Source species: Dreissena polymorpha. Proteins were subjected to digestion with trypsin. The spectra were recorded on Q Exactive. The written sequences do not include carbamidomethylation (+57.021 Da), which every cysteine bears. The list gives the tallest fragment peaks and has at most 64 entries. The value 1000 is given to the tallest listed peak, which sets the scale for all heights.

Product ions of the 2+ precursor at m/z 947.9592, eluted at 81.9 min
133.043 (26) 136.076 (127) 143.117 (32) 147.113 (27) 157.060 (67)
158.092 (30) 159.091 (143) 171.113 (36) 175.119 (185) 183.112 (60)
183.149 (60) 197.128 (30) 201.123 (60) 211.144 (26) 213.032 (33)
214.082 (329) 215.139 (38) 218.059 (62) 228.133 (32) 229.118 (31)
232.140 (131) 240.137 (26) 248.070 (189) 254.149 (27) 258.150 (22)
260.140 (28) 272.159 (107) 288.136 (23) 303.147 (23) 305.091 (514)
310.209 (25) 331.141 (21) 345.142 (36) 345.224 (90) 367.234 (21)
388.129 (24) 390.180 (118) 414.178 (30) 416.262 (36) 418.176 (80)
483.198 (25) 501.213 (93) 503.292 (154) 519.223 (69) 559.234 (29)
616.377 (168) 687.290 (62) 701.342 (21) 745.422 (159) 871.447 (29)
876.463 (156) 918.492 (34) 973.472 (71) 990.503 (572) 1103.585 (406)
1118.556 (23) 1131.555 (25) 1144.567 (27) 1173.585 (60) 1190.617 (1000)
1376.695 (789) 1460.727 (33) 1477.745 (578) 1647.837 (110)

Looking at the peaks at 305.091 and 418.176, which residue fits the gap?
It works out to 113.085, which fits leucine or isoleucine (L/I) (residue mass 113.084).

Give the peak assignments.
175.119 is y1, 232.140 is y2, 345.224 is y3, 416.262 is y4, 503.292 is y5, 616.377 is y6, 745.422 is y7, 876.463 is y8, 990.503 is y9, 1103.585 is y10, 1190.617 is y11, 1376.695 is y12, 1477.745 is y13, 1647.837 is y15, 248.070 is b2, 305.091 is b3, 418.176 is b4, 519.223 is b5, 158.092 is y1-NH3, 973.472 is y9-NH3, 1173.585 is y11-NH3, 1460.727 is y13-NH3, 501.213 is b5-H2O, 687.290 is b6-H2O, 390.180 is a4, 143.117 is int(GL-CO), 171.113 is int(GL), 183.112 is int(SI-H2O), 197.128 is int(LT-H2O), 201.123 is int(SI), 215.139 is int(LT), 218.059 is int(CG), 228.133 is int(IN), 254.149 is int(GLT-H2O), 260.140 is int(TW-CO), 272.159 is int(GLT), 288.136 is int(TW), 331.141 is int(CGL), 133.043 is C(cam) immonium, 159.091 is W immonium

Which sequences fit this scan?
SCGLTWSINMELSALGR
Probability correct: 0.99
Alternative assignments: none in contention

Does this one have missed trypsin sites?
No.

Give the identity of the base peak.
The m/z 1190.617 peak is y11, meaning the last 11 residues (SINMELSALGR), charge 1+.